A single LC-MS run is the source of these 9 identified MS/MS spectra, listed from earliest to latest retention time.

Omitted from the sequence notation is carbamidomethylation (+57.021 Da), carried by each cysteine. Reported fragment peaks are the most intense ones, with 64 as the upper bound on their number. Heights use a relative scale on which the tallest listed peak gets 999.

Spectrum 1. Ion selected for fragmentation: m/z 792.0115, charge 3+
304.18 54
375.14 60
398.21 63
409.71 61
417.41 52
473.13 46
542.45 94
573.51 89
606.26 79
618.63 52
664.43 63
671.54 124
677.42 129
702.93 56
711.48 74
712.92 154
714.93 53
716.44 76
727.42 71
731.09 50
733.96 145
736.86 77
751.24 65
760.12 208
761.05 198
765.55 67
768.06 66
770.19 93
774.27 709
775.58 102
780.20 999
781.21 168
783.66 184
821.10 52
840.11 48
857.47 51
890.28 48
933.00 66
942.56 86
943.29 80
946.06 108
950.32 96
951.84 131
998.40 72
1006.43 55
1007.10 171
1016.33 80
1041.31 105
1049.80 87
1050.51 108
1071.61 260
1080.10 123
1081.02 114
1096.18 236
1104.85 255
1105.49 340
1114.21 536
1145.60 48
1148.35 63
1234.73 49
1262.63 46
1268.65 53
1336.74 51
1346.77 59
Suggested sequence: TLEESTQTQENYDTQKDSQE - near certain
Calculated mass: 2373.0092 Da
Ions assigned:
  606.26 y5
  950.32 y8 +DTQ
  857.47 y14^2
  951.84 y16^2 +ST
  1016.33 y17^2 +E
  473.13 b4
  890.28 b8
  712.92 b12^2
  770.19 b13^2 +D
  821.10 b14^2 +T
  1006.43 b17^2 +QKD
  1049.80 b18^2 +S
  1114.21 b19^2 +Q
  716.44 y6-18
  733.96 y12-18^2
  942.56 y16-18^2
  1071.61 y18-18^2

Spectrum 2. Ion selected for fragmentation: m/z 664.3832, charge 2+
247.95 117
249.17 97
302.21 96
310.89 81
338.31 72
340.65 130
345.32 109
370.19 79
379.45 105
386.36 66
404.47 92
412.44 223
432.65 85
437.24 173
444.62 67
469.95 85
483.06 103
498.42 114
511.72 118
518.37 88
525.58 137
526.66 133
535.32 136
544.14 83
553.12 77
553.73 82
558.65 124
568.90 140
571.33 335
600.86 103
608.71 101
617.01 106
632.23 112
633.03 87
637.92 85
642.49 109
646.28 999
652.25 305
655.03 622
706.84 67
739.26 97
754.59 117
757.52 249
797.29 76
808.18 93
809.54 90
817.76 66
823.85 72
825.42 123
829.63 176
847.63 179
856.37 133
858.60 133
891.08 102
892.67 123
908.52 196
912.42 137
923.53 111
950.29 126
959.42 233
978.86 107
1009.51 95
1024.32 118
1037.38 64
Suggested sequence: GIVVTTPEVSAVR - near certain
Calculated mass: 1326.7507 Da
Ions assigned:
  345.32 y3 +AVR
  757.52 y7
  379.45 y7^2
  858.60 y8 +T
  959.42 y9 +T
  571.33 b6
  797.29 b8 +PE
  370.19 y7-18^2
  655.03 prec-18^2

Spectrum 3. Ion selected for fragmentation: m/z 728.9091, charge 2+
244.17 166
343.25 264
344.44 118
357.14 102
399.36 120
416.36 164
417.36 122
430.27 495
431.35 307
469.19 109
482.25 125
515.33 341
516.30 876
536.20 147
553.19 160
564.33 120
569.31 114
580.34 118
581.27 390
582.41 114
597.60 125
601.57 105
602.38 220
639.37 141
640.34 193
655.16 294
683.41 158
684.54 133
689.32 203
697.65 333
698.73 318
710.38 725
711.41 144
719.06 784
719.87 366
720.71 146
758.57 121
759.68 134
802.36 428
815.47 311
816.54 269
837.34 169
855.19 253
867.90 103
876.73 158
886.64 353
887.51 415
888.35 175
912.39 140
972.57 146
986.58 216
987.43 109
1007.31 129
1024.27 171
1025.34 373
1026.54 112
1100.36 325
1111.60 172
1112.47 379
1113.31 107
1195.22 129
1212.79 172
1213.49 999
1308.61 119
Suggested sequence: LIEEGIISGGMIPK - near certain
Calculated mass: 1455.8007 Da
Ions assigned:
  244.17 y2 +PK
  357.14 y3 +I
  602.38 y6 +GGM
  689.32 y7 +S
  802.36 y8 +I
  972.57 y10 +GI
  655.16 b6
  855.19 b8 +IS
  912.39 b9 +G
  1100.36 b11 +GM
  1213.49 b12 +I
  837.34 b8-18

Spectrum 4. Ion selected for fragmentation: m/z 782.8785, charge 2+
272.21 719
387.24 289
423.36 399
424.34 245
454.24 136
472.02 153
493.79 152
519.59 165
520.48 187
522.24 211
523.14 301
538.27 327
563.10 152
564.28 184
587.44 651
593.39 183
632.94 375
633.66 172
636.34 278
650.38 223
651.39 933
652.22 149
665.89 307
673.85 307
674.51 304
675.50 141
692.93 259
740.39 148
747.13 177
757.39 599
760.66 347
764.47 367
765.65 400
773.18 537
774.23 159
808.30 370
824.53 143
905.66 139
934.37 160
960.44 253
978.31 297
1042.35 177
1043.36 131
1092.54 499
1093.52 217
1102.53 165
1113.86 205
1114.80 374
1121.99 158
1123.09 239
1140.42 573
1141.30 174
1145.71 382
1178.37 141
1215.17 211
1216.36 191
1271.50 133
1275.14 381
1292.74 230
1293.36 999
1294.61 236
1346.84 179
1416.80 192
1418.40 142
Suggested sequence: GTNFCDIGLSIDPR - very likely
Calculated mass: 1563.7351 Da
Ions assigned:
  272.21 y2 +PR
  387.24 y3 +D
  587.44 y5 +SI
  757.39 y7 +GL
  1145.71 y10 +CDI
  1292.74 y11 +F
  808.30 b7
  978.31 b9 +GL
  1178.37 b11 +SI
  740.39 y7-17
  563.10 b5-17
  960.44 b9-18

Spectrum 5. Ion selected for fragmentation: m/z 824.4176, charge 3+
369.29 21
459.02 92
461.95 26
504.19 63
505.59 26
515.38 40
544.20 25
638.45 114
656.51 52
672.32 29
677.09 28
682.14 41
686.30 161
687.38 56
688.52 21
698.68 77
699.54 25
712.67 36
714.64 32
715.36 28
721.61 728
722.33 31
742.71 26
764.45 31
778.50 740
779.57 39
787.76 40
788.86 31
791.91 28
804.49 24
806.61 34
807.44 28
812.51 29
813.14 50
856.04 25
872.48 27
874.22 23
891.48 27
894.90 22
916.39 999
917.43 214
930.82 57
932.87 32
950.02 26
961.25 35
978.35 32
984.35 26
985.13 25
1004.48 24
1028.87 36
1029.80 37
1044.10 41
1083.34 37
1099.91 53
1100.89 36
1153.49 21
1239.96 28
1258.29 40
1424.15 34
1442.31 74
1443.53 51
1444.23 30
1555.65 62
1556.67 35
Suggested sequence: ISSVEDIQDGDVIAIPSDLTNGGR - very likely
Calculated mass: 2470.2187 Da
Ions assigned:
  504.19 y5
  916.39 y9
  459.02 y9^2
  742.71 y15^2
  978.35 y19^2
  872.48 b8
  686.30 b13^2
  721.61 b14^2 +A
  1555.65 b15 +I
  778.50 b15^2
  984.35 b19^2
  917.43 y9+i
  1556.67 b15+i

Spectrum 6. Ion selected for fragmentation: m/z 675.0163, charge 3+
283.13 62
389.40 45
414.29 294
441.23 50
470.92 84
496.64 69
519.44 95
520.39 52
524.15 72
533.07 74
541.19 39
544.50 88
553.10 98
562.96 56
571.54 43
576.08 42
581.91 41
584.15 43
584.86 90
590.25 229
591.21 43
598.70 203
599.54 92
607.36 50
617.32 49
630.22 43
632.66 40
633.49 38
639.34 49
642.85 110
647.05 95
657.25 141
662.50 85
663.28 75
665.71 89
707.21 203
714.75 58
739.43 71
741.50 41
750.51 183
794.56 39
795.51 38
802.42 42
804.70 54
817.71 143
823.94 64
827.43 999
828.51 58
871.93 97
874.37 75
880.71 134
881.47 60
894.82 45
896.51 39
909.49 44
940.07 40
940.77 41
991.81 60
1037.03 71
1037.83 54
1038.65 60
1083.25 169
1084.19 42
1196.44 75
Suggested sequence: VYNFSAGPSCLPLEVLEK - near certain
Calculated mass: 2022.0132 Da
Ions assigned:
  617.32 y5
  827.43 y7 +PL
  414.29 y7^2
  470.92 y8^2 +L
  642.85 y11^2 +PSC
  707.21 y13^2 +AG
  750.51 y14^2 +S
  823.94 y15^2 +F
  880.71 y16^2 +N
  524.15 b4
  739.43 b7 +SAG
  1083.25 b10 +PSC
  1196.44 b11 +L
  598.70 b11^2
  647.05 b12^2 +P
  817.71 b15^2 +LEV
  874.37 b16^2 +L
  662.50 y12-18^2
  871.93 y16-18^2
  828.51 y7+i
  1084.19 b10+i

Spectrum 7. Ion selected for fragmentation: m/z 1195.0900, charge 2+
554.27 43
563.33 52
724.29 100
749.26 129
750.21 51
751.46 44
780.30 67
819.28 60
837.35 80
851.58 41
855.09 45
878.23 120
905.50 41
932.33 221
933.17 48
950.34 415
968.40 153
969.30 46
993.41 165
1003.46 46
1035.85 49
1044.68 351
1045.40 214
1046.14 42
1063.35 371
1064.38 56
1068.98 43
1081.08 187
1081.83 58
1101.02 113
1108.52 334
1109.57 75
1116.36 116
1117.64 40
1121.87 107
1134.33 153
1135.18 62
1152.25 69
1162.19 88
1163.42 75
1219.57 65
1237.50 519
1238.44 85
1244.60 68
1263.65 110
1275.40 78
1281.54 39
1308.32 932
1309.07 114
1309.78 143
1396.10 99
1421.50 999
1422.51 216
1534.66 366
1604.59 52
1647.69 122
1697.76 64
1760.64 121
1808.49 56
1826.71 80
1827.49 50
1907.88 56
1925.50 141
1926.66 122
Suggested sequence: STLPDDLLIIAEDDEGEVM[Oxidation]AVK - near certain
Calculated mass: 2388.1618 Da
Ions assigned:
  563.33 y5
  749.26 y7 +GE
  878.23 y8 +E
  993.41 y9 +D
  1108.52 y10 +D
  1237.50 y11 +E
  1308.32 y12 +A
  1421.50 y13 +I
  1534.66 y14 +I
  1647.69 y15 +L
  1760.64 y16 +L
  1044.68 y19^2 +PDD
  1101.02 y20^2 +L
  968.40 b9
  1281.54 b12 +IAE
  1697.76 b16
  1826.71 b17 +E
  1219.57 y11-18
  724.29 b7-18
  837.35 b8-18
  950.34 b9-18
  1063.35 b10-18
  1134.33 b11-18
  1263.65 b12-18
  1907.88 b18-18
  750.21 y7+i
  969.30 b9+i
  1064.38 b10-18+i
  1109.57 y10+i
  1135.18 b11-18+i
  1238.44 y11+i
  1422.51 y13+i

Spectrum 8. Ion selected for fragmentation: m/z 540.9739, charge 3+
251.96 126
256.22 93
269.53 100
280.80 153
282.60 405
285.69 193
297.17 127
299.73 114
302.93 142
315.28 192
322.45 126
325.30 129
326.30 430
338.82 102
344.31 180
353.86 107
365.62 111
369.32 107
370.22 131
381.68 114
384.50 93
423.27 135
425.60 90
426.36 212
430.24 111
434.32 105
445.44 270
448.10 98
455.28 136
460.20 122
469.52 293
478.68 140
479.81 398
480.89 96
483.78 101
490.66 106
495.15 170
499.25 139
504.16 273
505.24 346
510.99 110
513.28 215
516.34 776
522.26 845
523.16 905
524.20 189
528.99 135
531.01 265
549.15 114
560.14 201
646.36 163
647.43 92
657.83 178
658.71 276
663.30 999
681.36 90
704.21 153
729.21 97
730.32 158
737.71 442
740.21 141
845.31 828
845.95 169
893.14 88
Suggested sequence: IVM[Oxidation]VTVADIFANALK - very likely
Calculated mass: 1619.8957 Da
Ions assigned:
  516.34 y5
  663.30 y6 +F
  560.14 b5
  730.32 b7 +VA
  365.62 b7^2
  845.31 b8 +D
  423.27 b8^2
  479.81 b9^2 +I
  681.36 b13^2
  737.71 b14^2 +L

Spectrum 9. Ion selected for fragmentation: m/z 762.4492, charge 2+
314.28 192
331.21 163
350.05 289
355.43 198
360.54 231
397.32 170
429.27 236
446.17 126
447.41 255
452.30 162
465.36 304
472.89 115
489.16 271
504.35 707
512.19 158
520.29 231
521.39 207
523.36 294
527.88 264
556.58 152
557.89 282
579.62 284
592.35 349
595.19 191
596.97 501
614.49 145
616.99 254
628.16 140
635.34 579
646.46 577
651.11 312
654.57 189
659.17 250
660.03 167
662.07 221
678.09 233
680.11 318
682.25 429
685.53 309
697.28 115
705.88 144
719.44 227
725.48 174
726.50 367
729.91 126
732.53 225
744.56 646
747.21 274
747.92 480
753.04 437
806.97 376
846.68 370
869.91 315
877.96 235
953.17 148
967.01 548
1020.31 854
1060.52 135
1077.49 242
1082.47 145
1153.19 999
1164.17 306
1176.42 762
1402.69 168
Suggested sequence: [Gln->pyro-Glu]-QLNILLTQLGVNSK - very likely
Calculated mass: 1522.8719 Da
Ions assigned:
  447.41 y4
  504.35 y5 +G
  846.68 y8 +TQL
  452.30 b4
  678.09 b6 +LL
  1020.31 b9 +TQL
  1077.49 b10 +G
  1176.42 b11 +V
  1060.52 b10-17
  753.04 prec-18^2

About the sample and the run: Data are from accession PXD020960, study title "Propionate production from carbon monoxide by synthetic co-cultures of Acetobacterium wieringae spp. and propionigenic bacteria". Species listed for the study: Acetobacterium wieringae and Anaerotignum neopropionicum DSM 3847. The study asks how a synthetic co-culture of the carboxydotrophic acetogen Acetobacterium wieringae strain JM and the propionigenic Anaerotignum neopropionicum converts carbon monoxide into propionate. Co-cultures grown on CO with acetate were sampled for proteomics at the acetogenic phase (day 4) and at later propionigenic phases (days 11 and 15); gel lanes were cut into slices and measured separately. Experimental condition: strain: Acetobacterium wieringae strain JM + Anaerotignum neopropionicum DSM 3847; material: cell pellet; treatment: carbon monoxide with 20 mM acetate; medium: basal medium with 1 mM formate, 0.1 g/L yeast extract, 20 mM acetate, CO/N2/CO2 (50:30:20) headspace; time: day 15; extract: SDS lysate, in-gel trypsin digest; fraction: gel slice 3. Digested with trypsin. Setup: LTQ Orbitrap, CID. Fragments were measured at unit resolution, so match them within 0.5 m/z.